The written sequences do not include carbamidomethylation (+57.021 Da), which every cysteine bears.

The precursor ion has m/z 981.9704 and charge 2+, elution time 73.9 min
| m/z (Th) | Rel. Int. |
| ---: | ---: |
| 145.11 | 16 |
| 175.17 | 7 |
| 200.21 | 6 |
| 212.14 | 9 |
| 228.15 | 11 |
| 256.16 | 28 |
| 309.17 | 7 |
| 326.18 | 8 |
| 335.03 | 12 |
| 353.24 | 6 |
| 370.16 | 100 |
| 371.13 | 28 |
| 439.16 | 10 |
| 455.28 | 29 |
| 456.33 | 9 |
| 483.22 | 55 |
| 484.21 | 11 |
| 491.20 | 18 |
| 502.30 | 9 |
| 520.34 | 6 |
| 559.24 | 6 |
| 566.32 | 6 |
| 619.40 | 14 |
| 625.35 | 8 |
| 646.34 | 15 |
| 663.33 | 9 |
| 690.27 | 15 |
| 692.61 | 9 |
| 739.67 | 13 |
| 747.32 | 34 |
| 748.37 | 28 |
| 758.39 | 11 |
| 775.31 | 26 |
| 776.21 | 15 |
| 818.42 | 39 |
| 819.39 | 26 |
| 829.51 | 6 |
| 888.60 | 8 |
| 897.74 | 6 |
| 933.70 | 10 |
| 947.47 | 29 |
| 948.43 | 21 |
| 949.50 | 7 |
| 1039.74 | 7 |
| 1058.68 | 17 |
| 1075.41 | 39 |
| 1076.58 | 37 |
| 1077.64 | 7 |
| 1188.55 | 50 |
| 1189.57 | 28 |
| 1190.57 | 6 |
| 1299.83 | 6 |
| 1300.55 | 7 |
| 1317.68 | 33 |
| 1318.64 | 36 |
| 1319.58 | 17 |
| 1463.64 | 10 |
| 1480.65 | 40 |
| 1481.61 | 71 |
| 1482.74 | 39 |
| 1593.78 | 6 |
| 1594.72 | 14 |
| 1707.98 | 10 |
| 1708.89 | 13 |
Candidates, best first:
1) (+26.02)-TQNIYELQEAGAQGVCR [0.90]
Modifications: an acetaldehyde adduct on the N-terminus
Calculated monoisotopic mass: 1961.9265 Da
Precursor error: -0.1 ppm
Cleavages seen: 14 of 16
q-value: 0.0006
Explained peaks: 175.17 y1+, 228.15 a2+, 256.16 b2+, 335.03 y2+, 353.24 b3-NH3+, 370.16 b3+, 371.13 b3+ isotope, 455.28 a4+, 483.22 b4+, 484.21 b4+ isotope, 491.20 y4+, 619.40 y5+, 646.34 b5+, 690.27 y6+, 747.32 y7+, 758.39 b6-NH3+, 775.31 b6+, 776.21 b6+ isotope, 818.42 y8+, 819.39 y8+ isotope, 888.60 b7+, 947.47 y9+, 948.43 y9+ isotope, 1075.41 y10+, 1188.55 y11+, 1189.57 y11+ isotope, 1300.55 y12-NH3+, 1317.68 y12+, 1463.64 y13-NH3+, 1480.65 y13+, 1593.78 y14+

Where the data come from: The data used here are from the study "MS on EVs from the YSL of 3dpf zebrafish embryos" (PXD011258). Derived from Danio rerio. Sample conditions: material: extracellular vesicles. The proteins underwent trypsin digestion. Acquisition: HCD on LTQ Orbitrap. Fragment masses are of low resolution, good to about 0.5 m/z.